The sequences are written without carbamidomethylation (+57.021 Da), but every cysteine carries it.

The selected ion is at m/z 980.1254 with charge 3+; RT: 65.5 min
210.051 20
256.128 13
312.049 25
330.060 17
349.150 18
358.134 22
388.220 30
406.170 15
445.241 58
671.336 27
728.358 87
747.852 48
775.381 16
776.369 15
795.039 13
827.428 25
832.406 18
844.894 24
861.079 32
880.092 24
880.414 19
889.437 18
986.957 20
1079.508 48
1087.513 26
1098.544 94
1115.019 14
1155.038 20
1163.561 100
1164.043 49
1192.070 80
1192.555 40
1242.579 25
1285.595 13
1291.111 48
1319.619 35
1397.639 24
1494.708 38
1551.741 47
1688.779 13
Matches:
* GDQGPTGPAGQNGLHGPP(+15.99)GEP(+15.99)GTVGPEGPSGK [70%]
Precursor neutral mass: 2937.354 Da
Assigned peaks:
  388.220 y4
  445.241 y5
  671.336 y7
  728.358 y8
  827.428 y9
  1098.544 y12
  1397.639 y15
  1494.708 y16
  747.852 y16^2
  1551.741 y17
  776.369 y17^2
  1688.779 y18
  844.894 y18^2
  986.957 y21^2
  1079.508 y23^2
  1115.019 y24^2
  1163.561 y25^2
  1192.070 y26^2
  1242.579 y27^2
  1291.111 y28^2
  1319.619 y29^2
  880.092 y29^3
  358.134 b4
  1155.038 y25-17^2
  256.128 int GPT

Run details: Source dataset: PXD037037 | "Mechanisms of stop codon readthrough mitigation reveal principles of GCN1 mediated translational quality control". Species in the dataset: Caenorhabditis elegans and Homo sapiens. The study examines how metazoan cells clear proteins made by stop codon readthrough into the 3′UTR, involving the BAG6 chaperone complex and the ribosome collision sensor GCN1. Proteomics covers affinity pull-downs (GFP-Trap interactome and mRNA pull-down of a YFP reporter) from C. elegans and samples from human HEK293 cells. Proteins were proteolysed with trypsin. MS instrument: Q Exactive HF | fragmentation: HCD.